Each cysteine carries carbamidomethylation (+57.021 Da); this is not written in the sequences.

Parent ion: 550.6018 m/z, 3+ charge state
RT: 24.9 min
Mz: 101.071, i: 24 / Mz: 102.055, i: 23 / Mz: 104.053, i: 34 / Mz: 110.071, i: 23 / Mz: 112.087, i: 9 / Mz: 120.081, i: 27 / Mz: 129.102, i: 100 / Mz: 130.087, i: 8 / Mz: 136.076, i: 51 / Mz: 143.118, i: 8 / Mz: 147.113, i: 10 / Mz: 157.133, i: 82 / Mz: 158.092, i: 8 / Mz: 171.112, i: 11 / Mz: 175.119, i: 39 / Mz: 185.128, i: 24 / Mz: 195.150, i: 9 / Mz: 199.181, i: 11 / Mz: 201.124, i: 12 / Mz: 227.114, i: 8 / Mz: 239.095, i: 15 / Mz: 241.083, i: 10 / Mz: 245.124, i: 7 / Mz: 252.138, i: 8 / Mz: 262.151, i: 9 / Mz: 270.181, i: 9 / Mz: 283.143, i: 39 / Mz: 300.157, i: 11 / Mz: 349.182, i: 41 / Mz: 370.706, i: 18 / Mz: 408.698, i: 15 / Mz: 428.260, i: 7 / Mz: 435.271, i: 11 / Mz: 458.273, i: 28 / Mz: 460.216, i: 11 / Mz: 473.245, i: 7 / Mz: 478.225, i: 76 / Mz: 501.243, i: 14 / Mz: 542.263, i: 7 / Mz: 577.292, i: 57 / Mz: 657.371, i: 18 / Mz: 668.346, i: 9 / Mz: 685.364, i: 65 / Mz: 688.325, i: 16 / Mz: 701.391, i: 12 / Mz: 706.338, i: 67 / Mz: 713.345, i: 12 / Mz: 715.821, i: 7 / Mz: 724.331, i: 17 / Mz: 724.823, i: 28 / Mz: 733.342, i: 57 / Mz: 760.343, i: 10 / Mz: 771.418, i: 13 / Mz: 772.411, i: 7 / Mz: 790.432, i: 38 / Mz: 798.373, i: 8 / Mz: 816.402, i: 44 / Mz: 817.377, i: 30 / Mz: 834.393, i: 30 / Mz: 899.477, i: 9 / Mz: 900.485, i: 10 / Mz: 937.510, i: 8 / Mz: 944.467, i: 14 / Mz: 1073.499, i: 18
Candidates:
1. ALSRQEMQEVQ[Deamidated]SSR [99%]
Modified residues: deamidation on Q11 | Elemental formula: C65H112N22O26S | Share of listed intensity explained: 60% | Cleavages seen: 10 of 13 | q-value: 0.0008 | Protein's organism: Homo sapiens | Neutral mass: 1648.784 Da
Fragment matches: {"immonium Q": 101.071, "immonium E": 102.055, "immonium M": 104.053, "immonium R-NH3": 112.087, "a2": 157.133, "y1-NH3": 158.092, "y1": 175.119, "b2": 185.128, "int LS": 201.124, "y2-NH3": 245.124, "y2": 262.151, "y3": 349.182, "b4": 428.260, "y4-H2O": 460.216, "y4": 478.225, "int SRQE": 501.243, "y5": 577.292, "a6": 657.371, "b6": 685.364, "y6-H2O": 688.325, "y6": 706.338, "y12-H2O++": 724.331, "y12-NH3++": 724.823, "y12++": 733.342, "b7": 816.402, "y7-NH3": 817.377, "y7": 834.393, "b8": 944.467, "b9": 1073.499}

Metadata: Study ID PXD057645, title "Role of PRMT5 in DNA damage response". The sample was obtained from Homo sapiens. Digest: trypsin. Instrument used: Orbitrap Exploris 240. Fragmentation used: HCD.